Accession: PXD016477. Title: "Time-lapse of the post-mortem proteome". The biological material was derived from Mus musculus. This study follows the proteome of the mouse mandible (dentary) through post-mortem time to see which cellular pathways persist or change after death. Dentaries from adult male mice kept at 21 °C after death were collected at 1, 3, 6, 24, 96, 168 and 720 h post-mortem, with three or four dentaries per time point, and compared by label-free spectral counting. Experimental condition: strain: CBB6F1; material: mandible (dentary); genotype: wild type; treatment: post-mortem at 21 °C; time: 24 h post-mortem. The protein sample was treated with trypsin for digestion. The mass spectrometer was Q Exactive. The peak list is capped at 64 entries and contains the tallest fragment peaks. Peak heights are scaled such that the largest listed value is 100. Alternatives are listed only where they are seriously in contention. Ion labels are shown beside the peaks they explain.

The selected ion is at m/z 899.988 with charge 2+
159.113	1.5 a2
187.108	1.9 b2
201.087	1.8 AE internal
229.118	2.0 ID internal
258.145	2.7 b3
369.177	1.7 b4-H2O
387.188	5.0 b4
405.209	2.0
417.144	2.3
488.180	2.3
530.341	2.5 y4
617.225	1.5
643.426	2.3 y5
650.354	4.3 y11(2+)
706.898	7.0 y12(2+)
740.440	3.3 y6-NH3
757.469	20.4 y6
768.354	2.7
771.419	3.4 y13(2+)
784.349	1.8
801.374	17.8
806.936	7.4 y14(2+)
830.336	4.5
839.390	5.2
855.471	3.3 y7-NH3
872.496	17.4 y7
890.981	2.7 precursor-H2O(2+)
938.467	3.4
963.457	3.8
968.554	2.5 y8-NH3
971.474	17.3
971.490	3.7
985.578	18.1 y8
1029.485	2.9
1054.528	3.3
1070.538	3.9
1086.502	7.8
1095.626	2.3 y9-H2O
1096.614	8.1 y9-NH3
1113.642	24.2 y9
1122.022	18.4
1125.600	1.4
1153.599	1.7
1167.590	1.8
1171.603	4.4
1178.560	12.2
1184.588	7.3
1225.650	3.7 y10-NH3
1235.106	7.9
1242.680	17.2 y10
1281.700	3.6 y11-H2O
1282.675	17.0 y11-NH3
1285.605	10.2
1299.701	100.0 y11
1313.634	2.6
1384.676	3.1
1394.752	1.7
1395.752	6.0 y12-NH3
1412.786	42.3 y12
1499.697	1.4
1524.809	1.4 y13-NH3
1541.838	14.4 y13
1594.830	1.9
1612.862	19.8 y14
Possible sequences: {"SVAELGEQIDNLQRVK": "99%"}
Theoretical neutral mass: 1797.9585 Da
Share of listed intensity explained: 70%
Neutral mass: 1797.961 Da